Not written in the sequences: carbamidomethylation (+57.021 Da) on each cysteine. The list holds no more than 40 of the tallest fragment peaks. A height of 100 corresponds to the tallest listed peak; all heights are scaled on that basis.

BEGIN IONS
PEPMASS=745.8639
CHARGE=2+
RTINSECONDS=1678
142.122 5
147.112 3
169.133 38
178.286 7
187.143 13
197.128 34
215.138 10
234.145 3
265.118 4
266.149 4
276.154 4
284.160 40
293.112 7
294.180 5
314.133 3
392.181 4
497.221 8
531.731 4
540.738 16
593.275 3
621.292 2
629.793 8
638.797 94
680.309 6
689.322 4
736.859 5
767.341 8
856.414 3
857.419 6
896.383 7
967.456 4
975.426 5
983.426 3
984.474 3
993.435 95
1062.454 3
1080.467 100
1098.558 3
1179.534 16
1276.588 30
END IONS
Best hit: LTPVSPESSSTEEK, firm
Modified residues: none | Molecular formula: C62H103N15O27 | Bond coverage: 11 of 13 | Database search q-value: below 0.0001 | Taxon: Homo sapiens
Assignments: 1080.467 = y10+ | 993.435 = y9+ | 638.797 = y12++ | 284.160 = internal PVS | 197.128 = b2-H2O+ | 1276.588 = y12+ | 540.738 = y10++ | 1179.534 = y11+ | 187.143 = a2+ | 215.138 = b2+ | 629.793 = y12-H2O++ | 497.221 = y9++ | 767.341 = y7+ | 896.383 = y8+ | 680.309 = y6+ | 736.859 = prec-H2O++ | 294.180 = b3-H2O+ | 975.426 = y9-H2O+ | 689.322 = y13++ | 266.149 = internal PVS-H2O | 276.154 = y2+ | 531.731 = y10-H2O++ | 147.112 = y1+ | 1062.454 = y10-H2O+ | 593.275 = y5+ | 314.133 = internal SPE

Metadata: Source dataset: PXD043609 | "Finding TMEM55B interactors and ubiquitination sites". Sampled organism(s): Homo sapiens. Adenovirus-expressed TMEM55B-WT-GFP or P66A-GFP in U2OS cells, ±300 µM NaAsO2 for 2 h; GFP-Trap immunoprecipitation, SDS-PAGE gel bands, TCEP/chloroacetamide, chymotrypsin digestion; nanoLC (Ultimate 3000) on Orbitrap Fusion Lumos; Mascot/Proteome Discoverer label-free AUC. Conditions of this sample: strain: U2OS; material: cells; genotype: overexpression of TMEM55B-GFP; extract: GFP immunoprecipitation, gel bands. Recorded with HCD fragmentation (instrument: Orbitrap Fusion Lumos).